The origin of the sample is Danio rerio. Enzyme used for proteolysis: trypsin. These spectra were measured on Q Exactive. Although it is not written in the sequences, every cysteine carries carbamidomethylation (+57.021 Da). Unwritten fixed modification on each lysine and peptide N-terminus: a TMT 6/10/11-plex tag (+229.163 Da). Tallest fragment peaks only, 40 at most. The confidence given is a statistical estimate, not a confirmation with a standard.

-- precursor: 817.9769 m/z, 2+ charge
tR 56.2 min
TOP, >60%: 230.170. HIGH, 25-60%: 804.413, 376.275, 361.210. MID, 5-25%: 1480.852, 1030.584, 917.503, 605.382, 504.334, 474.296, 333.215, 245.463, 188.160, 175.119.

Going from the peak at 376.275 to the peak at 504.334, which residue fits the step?
Delta = 128.059; match: glutamine (Q) (residue mass 128.059).

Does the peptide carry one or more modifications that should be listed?
Modifications to report: none.

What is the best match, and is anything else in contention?
#1 MINTDLLTQK | 99%

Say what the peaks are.
y1 at 376.28, y2 at 504.33, y3 at 605.38, b1 at 361.21, b2 at 474.30, b5 at 804.41, b6 at 917.50, b7 at 1030.58, a1 at 333.22, whole tag at 230.17